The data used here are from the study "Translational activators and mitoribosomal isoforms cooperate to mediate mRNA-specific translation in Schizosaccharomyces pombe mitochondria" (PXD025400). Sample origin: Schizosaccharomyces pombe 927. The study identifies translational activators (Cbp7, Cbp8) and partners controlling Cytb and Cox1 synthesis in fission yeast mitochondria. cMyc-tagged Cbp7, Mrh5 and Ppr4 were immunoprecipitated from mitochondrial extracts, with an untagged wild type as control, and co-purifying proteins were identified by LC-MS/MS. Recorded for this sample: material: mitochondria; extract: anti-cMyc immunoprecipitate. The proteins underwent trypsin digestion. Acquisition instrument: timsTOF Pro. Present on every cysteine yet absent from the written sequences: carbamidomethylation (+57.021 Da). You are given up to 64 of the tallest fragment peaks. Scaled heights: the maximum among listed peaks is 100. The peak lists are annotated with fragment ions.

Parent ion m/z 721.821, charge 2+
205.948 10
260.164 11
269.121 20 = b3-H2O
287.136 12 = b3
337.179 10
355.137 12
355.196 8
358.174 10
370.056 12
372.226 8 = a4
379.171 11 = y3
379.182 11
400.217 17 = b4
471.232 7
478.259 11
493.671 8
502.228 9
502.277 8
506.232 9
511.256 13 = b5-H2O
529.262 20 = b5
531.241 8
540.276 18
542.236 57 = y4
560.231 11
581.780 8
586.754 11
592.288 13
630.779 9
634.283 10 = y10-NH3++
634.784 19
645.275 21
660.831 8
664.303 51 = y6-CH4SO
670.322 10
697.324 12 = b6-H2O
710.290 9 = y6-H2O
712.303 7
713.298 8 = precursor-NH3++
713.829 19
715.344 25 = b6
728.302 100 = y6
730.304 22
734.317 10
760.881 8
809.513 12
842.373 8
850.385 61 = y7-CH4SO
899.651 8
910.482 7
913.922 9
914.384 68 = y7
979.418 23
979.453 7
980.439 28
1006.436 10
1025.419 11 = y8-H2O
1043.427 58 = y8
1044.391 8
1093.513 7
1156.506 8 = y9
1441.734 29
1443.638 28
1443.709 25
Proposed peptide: GTQLEWGEYGM(ox)R
Certainty: very high, 99%
Formula: C62H91N17O21S; Calculated mass: 1441.6296 Da; Intensity explained: 51%; Cleavages seen: 6 of 11; Source protein: Large ribosomal subunit protein uL16m (mrpl16, Q9Y822); Location: 65-76; Precursor neutral mass: 1441.627 Da; Order taken from the database: G1-Q3, G7-E8, G10-R12